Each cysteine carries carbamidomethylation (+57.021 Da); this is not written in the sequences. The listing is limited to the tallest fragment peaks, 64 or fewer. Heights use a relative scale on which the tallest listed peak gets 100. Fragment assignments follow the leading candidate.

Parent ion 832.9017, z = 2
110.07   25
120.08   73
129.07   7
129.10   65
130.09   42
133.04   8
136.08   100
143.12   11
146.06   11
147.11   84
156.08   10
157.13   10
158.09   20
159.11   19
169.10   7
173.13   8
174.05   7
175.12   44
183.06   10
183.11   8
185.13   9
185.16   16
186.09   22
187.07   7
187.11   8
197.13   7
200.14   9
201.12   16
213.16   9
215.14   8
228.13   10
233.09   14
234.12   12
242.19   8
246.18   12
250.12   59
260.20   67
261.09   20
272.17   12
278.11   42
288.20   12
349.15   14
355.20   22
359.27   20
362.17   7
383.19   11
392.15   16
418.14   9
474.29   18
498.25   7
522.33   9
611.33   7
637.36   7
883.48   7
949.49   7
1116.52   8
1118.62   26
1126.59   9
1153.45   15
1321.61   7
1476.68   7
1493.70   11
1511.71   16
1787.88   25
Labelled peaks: 147.11 [y1], 246.18 [y2], 359.27 [y3], 522.33 [y4], 637.36 [y5], 883.48 [y7], 1126.59 [y10], 278.11 [b2], 392.15 [b3], 129.10 [y1-H2O], 130.09 [y1-NH3], 261.09 [b2-NH3], 250.12 [a2], 185.16 [int IV-CO], 187.07 [int GE], 213.16 [int IV], 362.17 [int FVD], 120.08 [F immonium], 136.08 [Y immonium]
Proposed sequence: NYNFGGEFVDYIVK
Estimated confidence: 99%
PTMs: none
Calculated mass: 1663.7882 Da
Error: +0.4 ppm
Intensity explained: 49%
Bond coverage: 9 of 13
Observed mass: 1663.789 Da
Residues whose order the peaks leave open: N1-Y2, G5-E7, F8-V9

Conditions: Species in the dataset: Spodoptera frugiperda and Trichoplusia ni. Recorded for this sample: strain: Sf21; material: cells; extract: tryptic peptides, high pH reversed-phase prefractionated; method: MaxQuant Andromeda peak list, HCD FTMS. The protein sample was treated with trypsin for digestion. Fragment peaks have been charge-reduced to 1+ wherever their charge could be determined.